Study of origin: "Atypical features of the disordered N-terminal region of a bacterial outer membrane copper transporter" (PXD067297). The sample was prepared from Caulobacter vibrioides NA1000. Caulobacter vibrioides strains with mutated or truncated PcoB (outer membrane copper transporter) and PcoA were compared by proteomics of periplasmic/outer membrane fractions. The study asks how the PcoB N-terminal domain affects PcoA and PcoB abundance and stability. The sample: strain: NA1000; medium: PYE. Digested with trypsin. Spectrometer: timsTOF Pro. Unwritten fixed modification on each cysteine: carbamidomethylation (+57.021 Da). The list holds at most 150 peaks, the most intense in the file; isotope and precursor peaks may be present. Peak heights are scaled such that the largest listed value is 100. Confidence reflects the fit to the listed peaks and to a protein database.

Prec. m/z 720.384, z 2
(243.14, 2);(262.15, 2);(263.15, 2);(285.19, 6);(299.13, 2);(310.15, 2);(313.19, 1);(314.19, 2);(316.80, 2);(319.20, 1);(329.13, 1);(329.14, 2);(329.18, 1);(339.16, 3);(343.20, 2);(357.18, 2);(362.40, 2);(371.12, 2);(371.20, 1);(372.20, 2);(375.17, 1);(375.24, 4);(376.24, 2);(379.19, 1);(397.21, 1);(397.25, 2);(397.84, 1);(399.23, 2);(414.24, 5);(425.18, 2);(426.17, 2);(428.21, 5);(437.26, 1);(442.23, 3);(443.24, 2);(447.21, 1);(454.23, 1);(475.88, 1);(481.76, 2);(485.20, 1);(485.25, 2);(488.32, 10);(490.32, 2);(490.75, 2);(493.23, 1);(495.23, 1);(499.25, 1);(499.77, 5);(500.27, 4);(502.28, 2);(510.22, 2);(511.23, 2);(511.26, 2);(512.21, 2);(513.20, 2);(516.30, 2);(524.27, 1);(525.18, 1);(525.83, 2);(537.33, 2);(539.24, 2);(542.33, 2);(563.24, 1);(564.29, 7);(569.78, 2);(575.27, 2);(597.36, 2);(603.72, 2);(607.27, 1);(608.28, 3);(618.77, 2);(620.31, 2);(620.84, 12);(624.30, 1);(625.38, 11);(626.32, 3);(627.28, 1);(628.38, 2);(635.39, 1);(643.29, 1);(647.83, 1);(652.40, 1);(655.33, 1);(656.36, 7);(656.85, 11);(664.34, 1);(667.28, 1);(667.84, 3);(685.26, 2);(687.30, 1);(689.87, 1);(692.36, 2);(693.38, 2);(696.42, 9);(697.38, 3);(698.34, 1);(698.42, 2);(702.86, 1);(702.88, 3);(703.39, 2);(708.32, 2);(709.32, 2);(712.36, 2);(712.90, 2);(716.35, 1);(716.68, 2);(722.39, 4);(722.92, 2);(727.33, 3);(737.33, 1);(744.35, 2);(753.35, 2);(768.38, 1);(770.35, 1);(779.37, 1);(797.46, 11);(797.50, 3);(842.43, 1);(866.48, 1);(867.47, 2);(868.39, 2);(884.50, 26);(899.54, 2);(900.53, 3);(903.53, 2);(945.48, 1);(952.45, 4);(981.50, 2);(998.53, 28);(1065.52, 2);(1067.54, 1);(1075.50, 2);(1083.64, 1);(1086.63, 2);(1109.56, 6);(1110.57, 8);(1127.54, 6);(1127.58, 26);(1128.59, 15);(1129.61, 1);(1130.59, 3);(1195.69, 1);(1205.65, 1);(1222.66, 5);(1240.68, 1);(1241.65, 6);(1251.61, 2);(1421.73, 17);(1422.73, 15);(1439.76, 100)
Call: GAAIENSTAHLLSR 99%
Chemical formula: C60H102N20O21 | Calculated mass: 1438.7528 Da | Intensity explained: 59% | Bonds covered: 11 of 13 | Species: Caulobacter vibrioides
Peaks accounted for: 262.15 y2 | 375.24 y3 | 488.32 y4 | 625.38 y5 | 696.42 y6 | 797.46 y7 | 399.23 y7^2 | 884.50 y8 | 998.53 y9 | 499.77 y9^2 | 1127.58 y10 | 564.29 y10^2 | 1240.68 y11 | 620.84 y11^2 | 656.36 y12^2 | 313.19 b4 | 442.23 b5 | 643.29 b7 | 744.35 b8 | 952.45 b10 | 1065.52 b11 | 866.48 y8-18 | 867.47 y8-17 | 981.50 y9-17 | 1109.56 y10-18 | 1110.57 y10-17 | 1222.66 y11-18 | 647.83 y12-17^2 | 539.24 b6-17 | 727.33 b8-17 | 524.27 b11-18^2 | 285.19 a4 | 414.24 a5 | 1439.76 parent | 243.14 int(IE) | 310.15 int(TAH) | 339.16 int(IEN-18) | 357.18 int(IEN) | 376.24 y3 isotope | 1128.59 y10 isotope